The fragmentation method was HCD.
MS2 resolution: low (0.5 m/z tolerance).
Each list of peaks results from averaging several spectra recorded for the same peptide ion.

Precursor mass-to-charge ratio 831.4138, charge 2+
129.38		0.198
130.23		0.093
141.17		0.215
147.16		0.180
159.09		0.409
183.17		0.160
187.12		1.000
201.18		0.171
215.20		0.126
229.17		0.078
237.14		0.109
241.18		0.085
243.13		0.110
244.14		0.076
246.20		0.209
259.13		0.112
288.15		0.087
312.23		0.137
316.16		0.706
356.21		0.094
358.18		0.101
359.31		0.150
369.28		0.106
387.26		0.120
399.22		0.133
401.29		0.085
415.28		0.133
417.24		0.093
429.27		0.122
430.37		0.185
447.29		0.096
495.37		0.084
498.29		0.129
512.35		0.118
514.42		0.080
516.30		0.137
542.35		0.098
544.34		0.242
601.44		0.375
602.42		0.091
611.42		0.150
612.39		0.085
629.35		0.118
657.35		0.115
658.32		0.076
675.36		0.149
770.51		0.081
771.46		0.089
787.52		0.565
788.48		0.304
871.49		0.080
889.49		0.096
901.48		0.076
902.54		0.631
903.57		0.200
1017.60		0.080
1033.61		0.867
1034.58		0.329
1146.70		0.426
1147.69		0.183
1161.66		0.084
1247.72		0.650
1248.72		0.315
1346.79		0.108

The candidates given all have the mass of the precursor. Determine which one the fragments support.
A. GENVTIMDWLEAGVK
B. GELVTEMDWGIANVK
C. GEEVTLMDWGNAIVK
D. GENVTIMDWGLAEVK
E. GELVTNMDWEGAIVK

Answer: C

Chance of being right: 0.99
Peak annotations: 147.16 [y1+], 187.12 [b2+], 229.17 [y2-NH3+], 246.20 [y2+], 288.15 [a3+], 316.16 [b3+], 359.31 [y3+], 387.26 [a4+], 415.28 [b4+], 430.37 [y4+], 498.29 [b5-H2O+], 516.30 [b5+], 544.34 [y5+], 601.44 [y6+], 602.42 [y6+ isotope], 611.42 [b6-H2O+], 629.35 [b6+], 770.51 [y7-NH3+], 787.52 [y7+], 788.48 [y7+ isotope], 902.54 [y8+], 903.57 [y8+ isotope], 1033.61 [y9+], 1034.58 [y9+ isotope], 1146.70 [y10+], 1147.69 [y10+ isotope], 1247.72 [y11+], 1248.72 [y11+ isotope], 1346.79 [y12+]